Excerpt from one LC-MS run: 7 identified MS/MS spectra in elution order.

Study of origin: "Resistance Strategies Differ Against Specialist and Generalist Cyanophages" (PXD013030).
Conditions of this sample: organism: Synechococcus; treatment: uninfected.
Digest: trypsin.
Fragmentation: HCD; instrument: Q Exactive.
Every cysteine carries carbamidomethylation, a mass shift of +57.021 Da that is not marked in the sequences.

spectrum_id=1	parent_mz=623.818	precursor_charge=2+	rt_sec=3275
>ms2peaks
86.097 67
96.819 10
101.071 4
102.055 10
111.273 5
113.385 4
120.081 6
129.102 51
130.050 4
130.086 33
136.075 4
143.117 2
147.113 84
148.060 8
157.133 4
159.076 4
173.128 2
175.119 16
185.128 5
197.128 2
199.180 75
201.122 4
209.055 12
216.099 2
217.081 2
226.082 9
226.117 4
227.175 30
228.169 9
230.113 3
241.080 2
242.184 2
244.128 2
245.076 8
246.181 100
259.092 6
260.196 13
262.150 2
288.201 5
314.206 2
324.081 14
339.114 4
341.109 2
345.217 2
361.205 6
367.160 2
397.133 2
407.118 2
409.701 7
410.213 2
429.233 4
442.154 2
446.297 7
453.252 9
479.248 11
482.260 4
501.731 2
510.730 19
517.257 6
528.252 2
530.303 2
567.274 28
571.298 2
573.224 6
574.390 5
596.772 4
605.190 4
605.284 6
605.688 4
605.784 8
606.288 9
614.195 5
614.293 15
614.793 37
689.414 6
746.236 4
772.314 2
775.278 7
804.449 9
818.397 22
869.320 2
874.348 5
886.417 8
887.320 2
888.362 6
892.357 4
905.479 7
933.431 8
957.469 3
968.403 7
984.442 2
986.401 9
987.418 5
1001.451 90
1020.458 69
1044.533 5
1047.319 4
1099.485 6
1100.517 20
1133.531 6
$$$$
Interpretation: LLSDGERDDVK 99%
Bond coverage: 7 of 10 | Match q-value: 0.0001
Fragment matches: 147.113 (y1), 246.181 (y2), 361.205 (y3), 818.397 (y7), 409.701 (y7++), 933.431 (y8), 1020.458 (y9), 510.730 (y9++), 1133.531 (y10), 567.274 (y10++), 227.175 (b2), 314.206 (b3), 429.233 (b4), 886.417 (b8), 1001.451 (b9), 1100.517 (b10), 129.102 (y1-H2O), 130.086 (y1-NH3), 228.169 (y2-H2O), 501.731 (y9-H2O++), 199.180 (a2), 173.128 (int LS-CO), 201.122 (int LS), 86.097 (immonium L/I), 102.055 (immonium E)

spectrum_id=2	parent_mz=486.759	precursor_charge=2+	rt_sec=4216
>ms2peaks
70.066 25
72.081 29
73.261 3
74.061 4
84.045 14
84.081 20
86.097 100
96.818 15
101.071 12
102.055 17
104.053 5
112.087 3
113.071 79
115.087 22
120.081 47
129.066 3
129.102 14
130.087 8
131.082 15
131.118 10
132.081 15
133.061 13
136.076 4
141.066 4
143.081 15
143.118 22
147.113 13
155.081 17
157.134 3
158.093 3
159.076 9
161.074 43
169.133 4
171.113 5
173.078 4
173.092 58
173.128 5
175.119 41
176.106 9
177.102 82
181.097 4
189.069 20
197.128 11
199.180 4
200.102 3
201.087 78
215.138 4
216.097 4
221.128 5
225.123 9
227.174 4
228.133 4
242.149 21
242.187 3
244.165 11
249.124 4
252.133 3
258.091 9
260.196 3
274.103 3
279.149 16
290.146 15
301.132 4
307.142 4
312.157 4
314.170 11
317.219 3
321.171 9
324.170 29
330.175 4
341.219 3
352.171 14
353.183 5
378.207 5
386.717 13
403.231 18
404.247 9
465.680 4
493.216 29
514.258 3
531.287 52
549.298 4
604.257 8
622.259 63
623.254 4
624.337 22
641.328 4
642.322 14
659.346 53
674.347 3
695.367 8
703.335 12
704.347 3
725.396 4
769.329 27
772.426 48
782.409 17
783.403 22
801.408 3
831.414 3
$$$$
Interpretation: AELQQLDR 99%
Bond coverage: 6 of 7 | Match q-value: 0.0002
Fragment matches: 175.119 (y1), 290.146 (y2), 403.231 (y3), 531.287 (y4), 659.346 (y5), 330.175 (y5++), 772.426 (y6), 386.717 (y6++), 201.087 (b2), 314.170 (b3), 158.093 (y1-NH3), 514.258 (y4-NH3), 641.328 (y5-H2O), 642.322 (y5-NH3), 321.171 (y5-H2O++), 378.207 (y6-NH3++), 173.092 (a2), 84.045 (immonium E-H2O), 86.097 (immonium L/I), 101.071 (immonium Q), 102.055 (immonium E), 112.087 (immonium R-NH3)
Likely also present: GMSAGYSGIK, 2+, precursor 485.74. Ions: 147.113 (y1), 189.069 (b2), 260.196 (y2), 317.219 (y3), 404.247 (y4), 624.337 (y6), 695.367 (y7)

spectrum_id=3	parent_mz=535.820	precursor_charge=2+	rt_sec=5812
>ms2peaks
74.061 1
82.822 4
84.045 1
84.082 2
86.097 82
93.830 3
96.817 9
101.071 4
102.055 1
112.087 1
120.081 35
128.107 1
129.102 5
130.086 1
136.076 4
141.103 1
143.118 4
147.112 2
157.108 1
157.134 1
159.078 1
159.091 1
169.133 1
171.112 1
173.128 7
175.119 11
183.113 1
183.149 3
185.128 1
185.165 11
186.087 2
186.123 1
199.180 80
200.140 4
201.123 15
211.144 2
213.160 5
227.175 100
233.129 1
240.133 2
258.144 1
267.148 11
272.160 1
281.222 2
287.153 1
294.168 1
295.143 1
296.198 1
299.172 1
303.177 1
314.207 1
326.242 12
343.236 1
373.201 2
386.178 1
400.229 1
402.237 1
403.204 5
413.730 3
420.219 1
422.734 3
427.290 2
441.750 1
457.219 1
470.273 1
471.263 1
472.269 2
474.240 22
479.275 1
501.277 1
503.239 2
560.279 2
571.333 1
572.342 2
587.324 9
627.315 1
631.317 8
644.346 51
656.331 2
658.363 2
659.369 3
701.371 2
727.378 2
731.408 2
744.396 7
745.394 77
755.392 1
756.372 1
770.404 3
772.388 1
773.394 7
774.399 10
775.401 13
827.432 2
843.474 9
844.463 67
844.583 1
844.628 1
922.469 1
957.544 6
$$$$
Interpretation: ILVTGIANNR 99%
Bond coverage: 8 of 9 | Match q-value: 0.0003
Fragment matches: 175.119 (y1), 403.204 (y3), 474.240 (y4), 587.324 (y5), 294.168 (y5++), 644.346 (y6), 745.394 (y7), 373.201 (y7++), 844.463 (y8), 422.734 (y8++), 957.544 (y9), 479.275 (y9++), 227.175 (b2), 326.242 (b3), 427.290 (b4), 157.108 (y1-H2O), 386.178 (y3-NH3), 457.219 (y4-NH3), 627.315 (y6-NH3), 727.378 (y7-H2O), 827.432 (y8-NH3), 413.730 (y8-H2O++), 470.273 (y9-H2O++), 199.180 (a2), 143.118 (int GI-CO), 157.134 (int IA-CO), 159.078 (int TG), 171.112 (int GI), 173.128 (int VT-CO), 183.113 (int VT-H2O), 185.128 (int IA), 185.165 (int LV-CO), 186.087 (int AN), 201.123 (int VT), 213.160 (int LV), 240.133 (int VTG-H2O), 258.144 (int VTG), 272.160 (int TGI), 296.198 (int LVT-H2O), 299.172 (int IAN), 314.207 (int LVT), 74.061 (immonium T), 86.097 (immonium L/I), 112.087 (immonium R-NH3)

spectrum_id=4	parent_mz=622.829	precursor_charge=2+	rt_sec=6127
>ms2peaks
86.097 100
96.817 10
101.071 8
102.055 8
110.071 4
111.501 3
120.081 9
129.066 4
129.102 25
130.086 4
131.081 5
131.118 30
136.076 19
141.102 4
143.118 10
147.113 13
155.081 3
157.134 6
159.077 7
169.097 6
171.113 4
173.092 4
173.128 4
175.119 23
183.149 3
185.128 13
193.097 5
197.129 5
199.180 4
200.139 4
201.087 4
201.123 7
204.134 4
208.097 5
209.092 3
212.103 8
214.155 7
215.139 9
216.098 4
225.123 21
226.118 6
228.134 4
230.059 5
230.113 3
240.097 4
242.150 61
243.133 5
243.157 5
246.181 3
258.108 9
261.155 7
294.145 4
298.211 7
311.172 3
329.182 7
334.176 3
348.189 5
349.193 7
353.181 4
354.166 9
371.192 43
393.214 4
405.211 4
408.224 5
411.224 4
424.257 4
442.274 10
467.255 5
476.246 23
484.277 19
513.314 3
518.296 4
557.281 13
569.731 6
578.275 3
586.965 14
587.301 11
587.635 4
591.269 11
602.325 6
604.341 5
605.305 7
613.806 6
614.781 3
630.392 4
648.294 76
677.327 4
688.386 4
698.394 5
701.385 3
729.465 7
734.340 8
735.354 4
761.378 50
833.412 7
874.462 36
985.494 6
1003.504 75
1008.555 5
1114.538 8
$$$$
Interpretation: LQELIGDATER 99%
Bond coverage: 8 of 10 | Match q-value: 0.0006
Fragment matches: 175.119 (y1), 405.211 (y3), 476.246 (y4), 591.269 (y5), 648.294 (y6), 761.378 (y7), 874.462 (y8), 1003.504 (y9), 242.150 (b2), 371.192 (b3), 484.277 (b4), 985.494 (y9-H2O), 1114.538 (y10-NH3), 557.281 (y10-H2O++), 225.123 (b2-NH3), 353.181 (b3-H2O), 354.166 (b3-NH3), 214.155 (a2), 143.118 (int IG-CO), 155.081 (int AT-H2O), 171.113 (int IG), 173.092 (int AT), 215.139 (int EL-CO), 230.113 (int QE-CO), 240.097 (int QE-H2O), 243.133 (int EL), 258.108 (int QE), 86.097 (immonium L/I), 101.071 (immonium Q), 102.055 (immonium E)

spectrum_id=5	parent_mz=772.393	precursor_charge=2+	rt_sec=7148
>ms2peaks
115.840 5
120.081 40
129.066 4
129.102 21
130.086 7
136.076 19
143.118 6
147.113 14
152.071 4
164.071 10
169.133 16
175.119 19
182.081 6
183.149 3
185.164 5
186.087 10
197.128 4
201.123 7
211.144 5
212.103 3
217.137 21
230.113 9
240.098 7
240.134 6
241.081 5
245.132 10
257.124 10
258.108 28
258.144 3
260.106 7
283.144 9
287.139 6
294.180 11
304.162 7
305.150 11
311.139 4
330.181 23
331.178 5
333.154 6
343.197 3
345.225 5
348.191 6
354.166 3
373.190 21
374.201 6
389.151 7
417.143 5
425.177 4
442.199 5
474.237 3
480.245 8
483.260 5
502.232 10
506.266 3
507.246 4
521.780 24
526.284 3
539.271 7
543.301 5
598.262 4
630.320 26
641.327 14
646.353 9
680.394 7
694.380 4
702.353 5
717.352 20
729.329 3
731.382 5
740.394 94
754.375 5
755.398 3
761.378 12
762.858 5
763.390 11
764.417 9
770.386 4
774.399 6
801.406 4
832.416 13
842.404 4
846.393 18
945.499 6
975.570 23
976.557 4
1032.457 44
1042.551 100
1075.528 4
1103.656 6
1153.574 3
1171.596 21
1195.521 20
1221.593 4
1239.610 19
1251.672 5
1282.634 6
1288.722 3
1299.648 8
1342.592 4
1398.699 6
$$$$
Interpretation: LMQEPLADQTIER 99%
Bond coverage: 9 of 12 | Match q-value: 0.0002
Fragment matches: 175.119 (y1), 304.162 (y2), 646.353 (y5), 761.378 (y6), 832.416 (y7), 945.499 (y8), 1042.551 (y9), 521.780 (y9++), 1171.596 (y10), 1299.648 (y11), 245.132 (b2), 373.190 (b3), 502.232 (b4), 1153.574 (y10-H2O), 1282.634 (y11-NH3), 641.327 (y11-H2O++), 217.137 (a2), 474.237 (a4), 763.390 (precursor-H2O++), 343.197 (int QTI), 389.151 (int MQE)
Likely also present: GQAGQKPALTIGEFK, 2+, precursor 772.93. Ions: 147.113 (y1), 186.087 (b2), 257.124 (b3), 294.180 (y2), 480.245 (y4), 694.380 (y6), 1251.672 (b13), 1288.722 (y12)

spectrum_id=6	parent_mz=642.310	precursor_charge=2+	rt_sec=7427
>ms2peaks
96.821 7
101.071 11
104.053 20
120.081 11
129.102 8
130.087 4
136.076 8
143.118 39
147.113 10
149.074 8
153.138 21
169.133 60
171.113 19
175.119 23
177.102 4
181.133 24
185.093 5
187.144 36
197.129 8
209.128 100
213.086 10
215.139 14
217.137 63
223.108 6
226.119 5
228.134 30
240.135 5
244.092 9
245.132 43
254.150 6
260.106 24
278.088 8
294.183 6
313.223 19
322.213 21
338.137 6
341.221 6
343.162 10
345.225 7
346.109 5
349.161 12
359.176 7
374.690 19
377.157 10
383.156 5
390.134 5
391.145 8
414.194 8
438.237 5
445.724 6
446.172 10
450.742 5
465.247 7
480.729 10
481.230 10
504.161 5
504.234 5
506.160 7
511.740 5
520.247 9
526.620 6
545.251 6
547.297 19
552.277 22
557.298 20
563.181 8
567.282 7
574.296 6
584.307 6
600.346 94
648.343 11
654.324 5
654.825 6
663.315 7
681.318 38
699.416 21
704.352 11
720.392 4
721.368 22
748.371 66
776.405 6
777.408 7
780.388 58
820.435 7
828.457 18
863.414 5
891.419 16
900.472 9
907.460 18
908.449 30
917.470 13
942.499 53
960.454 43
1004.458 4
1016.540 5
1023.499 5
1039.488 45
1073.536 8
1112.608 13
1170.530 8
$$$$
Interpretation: LMMQVESGNFK 99%
Bond coverage: 9 of 10 | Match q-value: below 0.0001
Fragment matches: 147.113 (y1), 294.183 (y2), 465.247 (y4), 552.277 (y5), 681.318 (y6), 780.388 (y7), 908.449 (y8), 1039.488 (y9), 520.247 (y9++), 1170.530 (y10), 245.132 (b2), 504.234 (b4), 129.102 (y1-H2O), 130.087 (y1-NH3), 663.315 (y6-H2O), 891.419 (y8-NH3), 445.724 (y8-H2O++), 511.740 (y9-NH3++), 217.137 (a2), 359.176 (int MQV), 391.145 (int MMQ), 101.071 (immonium Q), 104.053 (immonium M), 120.081 (immonium F)

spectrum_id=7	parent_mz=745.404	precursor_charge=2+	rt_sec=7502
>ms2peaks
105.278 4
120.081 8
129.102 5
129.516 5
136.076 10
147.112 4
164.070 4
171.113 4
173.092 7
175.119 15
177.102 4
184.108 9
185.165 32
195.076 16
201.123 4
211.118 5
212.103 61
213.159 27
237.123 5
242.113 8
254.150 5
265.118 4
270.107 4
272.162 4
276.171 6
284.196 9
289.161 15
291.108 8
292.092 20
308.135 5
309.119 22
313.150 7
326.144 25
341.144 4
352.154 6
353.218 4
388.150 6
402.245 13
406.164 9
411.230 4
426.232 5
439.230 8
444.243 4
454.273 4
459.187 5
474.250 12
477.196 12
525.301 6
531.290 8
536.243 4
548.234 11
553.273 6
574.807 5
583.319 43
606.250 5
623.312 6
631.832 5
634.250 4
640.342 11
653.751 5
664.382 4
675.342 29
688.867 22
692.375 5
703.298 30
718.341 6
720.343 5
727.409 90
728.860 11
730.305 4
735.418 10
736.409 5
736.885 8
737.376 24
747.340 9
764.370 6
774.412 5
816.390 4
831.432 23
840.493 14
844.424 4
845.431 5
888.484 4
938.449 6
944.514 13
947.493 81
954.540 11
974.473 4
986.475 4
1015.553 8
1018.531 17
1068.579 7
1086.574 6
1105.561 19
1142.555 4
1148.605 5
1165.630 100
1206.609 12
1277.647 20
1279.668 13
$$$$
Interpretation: LVATSAPDAYVINR 99%
Bond coverage: 11 of 13 | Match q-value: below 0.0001
Fragment matches: 175.119 (y1), 289.161 (y2), 402.245 (y3), 664.382 (y5), 735.418 (y6), 947.493 (y8), 474.250 (y8++), 1018.531 (y9), 1105.561 (y10), 1206.609 (y11), 1277.647 (y12), 688.867 (y13++), 213.159 (b2), 284.196 (b3), 525.301 (b6-H2O), 737.376 (b8-H2O), 185.165 (a2), 736.885 (precursor-NH3++), 254.150 (int VAT-H2O), 272.162 (int VAT), 136.076 (immonium Y)